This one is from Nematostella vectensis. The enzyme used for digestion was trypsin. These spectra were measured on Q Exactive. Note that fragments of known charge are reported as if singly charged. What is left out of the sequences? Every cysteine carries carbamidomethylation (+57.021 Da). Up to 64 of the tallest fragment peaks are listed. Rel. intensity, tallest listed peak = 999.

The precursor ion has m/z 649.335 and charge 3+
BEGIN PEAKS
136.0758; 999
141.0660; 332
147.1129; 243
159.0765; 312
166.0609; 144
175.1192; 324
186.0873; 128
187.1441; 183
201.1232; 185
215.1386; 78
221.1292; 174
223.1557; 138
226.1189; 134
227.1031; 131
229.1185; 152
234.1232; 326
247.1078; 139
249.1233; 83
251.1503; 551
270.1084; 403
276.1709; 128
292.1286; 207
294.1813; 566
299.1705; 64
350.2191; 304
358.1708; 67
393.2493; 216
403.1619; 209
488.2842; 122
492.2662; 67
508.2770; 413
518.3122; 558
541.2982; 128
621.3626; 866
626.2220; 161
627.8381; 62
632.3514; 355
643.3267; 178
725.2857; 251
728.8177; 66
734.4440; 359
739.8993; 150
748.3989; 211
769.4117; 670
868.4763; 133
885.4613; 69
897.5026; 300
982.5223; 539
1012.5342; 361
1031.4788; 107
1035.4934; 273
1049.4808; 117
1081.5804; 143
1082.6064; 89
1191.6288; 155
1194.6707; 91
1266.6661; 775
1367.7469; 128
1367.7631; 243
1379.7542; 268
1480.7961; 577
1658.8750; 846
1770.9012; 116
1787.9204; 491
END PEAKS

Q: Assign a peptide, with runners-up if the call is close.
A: GTEYQLNKDYILDVFK, confident, 99%

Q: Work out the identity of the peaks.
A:
y(1) 147.1129
y(2) 294.1813
y(3) 393.2493
y(4) 508.2770
y(5) 621.3626
y(6) 734.4440
y(7) 897.5026
y(8) 1012.5342
y(10)^2+ 627.8381
y(11) 1367.7631
y(13) 1658.8750
y(14) 1787.9204
b(2) 159.0765
b(9) 1049.4808
y(2)-18 276.1709
y(12)-17^2+ 739.8993
y(14)-17 1770.9012
y(14)-18^2+ 885.4613
b(2)-18 141.0660
b(3)-18 270.1084
b(9)-18 1031.4788
p-18^3+ 643.3267
internal LD-28 201.1232
internal LD 229.1185
internal YQ 292.1286
internal NKD 358.1708
imm Y 136.0758

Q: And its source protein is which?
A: Tyrosine--tRNA ligase (NEMVEDRAFT_v1g217910, A7SV20), residues 125 to 140.

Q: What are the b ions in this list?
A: b2 and b9.